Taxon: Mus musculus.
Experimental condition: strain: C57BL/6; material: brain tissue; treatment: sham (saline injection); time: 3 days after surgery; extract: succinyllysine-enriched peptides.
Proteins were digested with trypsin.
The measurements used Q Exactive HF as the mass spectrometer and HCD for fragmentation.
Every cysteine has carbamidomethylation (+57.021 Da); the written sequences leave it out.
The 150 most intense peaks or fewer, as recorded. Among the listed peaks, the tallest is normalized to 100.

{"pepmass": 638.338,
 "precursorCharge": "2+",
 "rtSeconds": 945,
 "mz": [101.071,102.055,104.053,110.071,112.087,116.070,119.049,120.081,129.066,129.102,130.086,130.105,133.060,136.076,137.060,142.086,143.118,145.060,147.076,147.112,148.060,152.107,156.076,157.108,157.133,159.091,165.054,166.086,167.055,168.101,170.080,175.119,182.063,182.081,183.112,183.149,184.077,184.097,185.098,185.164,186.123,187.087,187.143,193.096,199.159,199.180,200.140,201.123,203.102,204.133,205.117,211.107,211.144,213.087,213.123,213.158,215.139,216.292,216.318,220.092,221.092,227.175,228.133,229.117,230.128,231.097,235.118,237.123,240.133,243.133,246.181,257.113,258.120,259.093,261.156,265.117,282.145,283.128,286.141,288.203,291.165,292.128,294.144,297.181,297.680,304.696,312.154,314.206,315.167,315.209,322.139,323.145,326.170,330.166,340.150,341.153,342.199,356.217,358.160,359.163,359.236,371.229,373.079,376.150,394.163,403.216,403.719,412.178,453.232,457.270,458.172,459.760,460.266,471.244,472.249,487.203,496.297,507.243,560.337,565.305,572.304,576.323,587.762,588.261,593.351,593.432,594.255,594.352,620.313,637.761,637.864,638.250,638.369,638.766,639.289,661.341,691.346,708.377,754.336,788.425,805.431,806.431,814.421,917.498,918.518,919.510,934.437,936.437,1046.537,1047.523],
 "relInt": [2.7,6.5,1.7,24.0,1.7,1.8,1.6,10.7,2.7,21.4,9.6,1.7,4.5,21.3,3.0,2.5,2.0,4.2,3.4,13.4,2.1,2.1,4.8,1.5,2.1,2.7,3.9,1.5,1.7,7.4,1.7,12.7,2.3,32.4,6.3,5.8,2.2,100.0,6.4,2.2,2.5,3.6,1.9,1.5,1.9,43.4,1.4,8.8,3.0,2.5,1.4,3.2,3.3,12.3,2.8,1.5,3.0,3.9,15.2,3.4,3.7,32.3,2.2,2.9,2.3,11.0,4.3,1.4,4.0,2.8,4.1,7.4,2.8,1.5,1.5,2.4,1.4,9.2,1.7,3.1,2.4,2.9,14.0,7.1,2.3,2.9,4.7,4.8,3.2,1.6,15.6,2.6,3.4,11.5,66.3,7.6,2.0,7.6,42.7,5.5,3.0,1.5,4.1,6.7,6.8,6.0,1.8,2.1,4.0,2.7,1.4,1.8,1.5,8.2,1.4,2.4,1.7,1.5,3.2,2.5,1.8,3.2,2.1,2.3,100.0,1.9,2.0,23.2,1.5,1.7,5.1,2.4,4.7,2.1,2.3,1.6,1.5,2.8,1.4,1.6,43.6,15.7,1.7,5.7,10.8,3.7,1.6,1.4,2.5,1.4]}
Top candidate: EK(+100.02)IPDPHALR
Assignment confidence: 0.99
Mods: succinylation on K2
Calculated mass: 1274.6619 Da
Bond coverage: 8 of 9
Protein's organism: Mus musculus
Measured neutral mass: 1274.661 Da
Stretches of unproven order: E1-K2
Peak identities: 102.055 a1, 110.071 Imm-H, 112.087 Imm-R-NH3, 157.108 y1-H2O, 175.119 y1, 288.203 y2, 297.181 y5++, 297.680 y5++ isotope, 326.170 IPD internal, 330.166 a2, 340.150 b2-H2O, 341.153 b2-H2O isotope, 358.160 b2, 359.163 b2 isotope, 359.236 y3, 403.216 y7++, 403.719 y7++ isotope, 453.232 b3-H2O, 459.760 y8++, 460.266 y8++ isotope, 471.244 b3, 472.249 b3 isotope, 496.297 y4, 565.305 y9-NH3++, 576.323 y5-NH3, 593.351 y5, 594.352 y5 isotope, 691.346 y6-NH3, 708.377 y6, 805.431 y7, 806.431 y7 isotope, 918.518 y8